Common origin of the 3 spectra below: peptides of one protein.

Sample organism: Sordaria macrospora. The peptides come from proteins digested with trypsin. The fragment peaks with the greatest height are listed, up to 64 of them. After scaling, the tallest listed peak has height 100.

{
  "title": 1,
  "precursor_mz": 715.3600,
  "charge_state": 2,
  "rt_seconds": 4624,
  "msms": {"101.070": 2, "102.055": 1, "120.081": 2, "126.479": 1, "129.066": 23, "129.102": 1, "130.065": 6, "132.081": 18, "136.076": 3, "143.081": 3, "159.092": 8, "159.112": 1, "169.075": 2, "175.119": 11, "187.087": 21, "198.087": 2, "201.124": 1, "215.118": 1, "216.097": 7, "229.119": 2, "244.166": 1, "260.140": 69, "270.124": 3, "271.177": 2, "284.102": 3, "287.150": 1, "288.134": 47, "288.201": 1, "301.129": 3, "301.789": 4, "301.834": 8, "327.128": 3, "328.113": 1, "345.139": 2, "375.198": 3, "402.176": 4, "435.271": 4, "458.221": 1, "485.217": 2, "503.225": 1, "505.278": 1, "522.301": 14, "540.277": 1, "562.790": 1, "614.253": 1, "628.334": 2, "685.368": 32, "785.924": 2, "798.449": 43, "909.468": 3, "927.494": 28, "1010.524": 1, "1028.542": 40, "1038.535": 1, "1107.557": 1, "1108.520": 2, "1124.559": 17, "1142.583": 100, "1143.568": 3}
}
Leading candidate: TWNTELYSFLR (99%)
Annotation: 1142.583 (y9), 260.140 (a2), 288.134 (b2), 798.449 (y6), 1028.542 (y8), 685.368 (y5), 927.494 (y7), 522.301 (y4), 175.119 (y1), 159.092 (imm W), 216.097 (internal-NT), 435.271 (y3), 402.176 (b3), 136.076 (imm Y), 270.124 (b2-H2O), 327.128 (internal-NTE-H2O), 301.129 (internal-WN), 271.177 (y2-NH3), 120.081 (imm F), 485.217 (b4-H2O), 198.087 (internal-NT-H2O), 345.139 (internal-NTE), 288.201 (y2), 562.790 (y9-H2O++), 102.055 (imm E), 503.225 (b4), 1010.524 (y8-H2O), 458.221 (internal-NTEL), 505.278 (y4-NH3), 614.253 (b5-H2O)

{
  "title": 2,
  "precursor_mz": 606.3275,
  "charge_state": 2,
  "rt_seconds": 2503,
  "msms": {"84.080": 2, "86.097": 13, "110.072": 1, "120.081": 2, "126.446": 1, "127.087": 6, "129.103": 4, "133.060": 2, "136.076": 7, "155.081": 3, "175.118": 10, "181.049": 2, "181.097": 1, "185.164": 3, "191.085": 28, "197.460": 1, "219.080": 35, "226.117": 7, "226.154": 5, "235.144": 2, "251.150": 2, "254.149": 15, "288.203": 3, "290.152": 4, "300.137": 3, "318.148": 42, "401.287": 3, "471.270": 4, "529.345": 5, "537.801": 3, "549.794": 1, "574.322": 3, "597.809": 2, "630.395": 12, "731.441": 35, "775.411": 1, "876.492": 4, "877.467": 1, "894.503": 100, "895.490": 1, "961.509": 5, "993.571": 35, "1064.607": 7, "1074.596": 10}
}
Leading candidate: M[Oxidation]AVYTTQLLR (99%)
Annotation: 894.503 (y7), 318.148 (b3), 219.080 (b2), 731.441 (y6), 993.571 (y8), 191.085 (a2), 254.149 (b3-CH4SO), 86.097 (imm L/I), 630.395 (y5), 175.118 (y1), 1064.607 (y9), 136.076 (imm Y), 529.345 (y4), 876.492 (y7-H2O), 290.152 (a3), 401.287 (y3), 155.081 (b2-CH4SO), 300.137 (b3-H2O), 288.203 (y2), 597.809 (parent-NH3++)

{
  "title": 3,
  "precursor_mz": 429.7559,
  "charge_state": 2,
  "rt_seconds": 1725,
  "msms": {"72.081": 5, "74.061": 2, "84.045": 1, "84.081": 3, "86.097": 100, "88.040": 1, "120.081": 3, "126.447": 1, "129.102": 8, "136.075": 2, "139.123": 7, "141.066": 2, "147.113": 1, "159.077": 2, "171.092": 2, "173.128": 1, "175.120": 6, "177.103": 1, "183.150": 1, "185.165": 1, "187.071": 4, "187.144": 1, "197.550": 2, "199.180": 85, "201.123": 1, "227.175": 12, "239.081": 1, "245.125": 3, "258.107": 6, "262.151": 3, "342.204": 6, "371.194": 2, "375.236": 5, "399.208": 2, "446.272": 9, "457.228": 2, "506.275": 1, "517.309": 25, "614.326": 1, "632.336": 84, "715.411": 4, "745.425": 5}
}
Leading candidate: LIDAALSR (99%)
Annotation: 86.097 (imm L/I), 199.180 (a2), 632.336 (y6), 517.309 (y5), 227.175 (b2), 446.272 (y4), 342.204 (b3), 258.107 (internal-DAA), 175.120 (y1), 745.425 (y7), 375.236 (y3), 187.071 (internal-DA), 262.151 (y2), 245.125 (y2-NH3), 371.194 (internal-IDAA), 159.077 (internal-DA-CO), 614.326 (y6-H2O), 173.128 (internal-LS-CO), 201.123 (internal-LS), 88.040 (imm D)

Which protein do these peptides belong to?
E3 ubiquitin-protein ligase listerin (SMACR_04659, A0A8S8ZRZ2).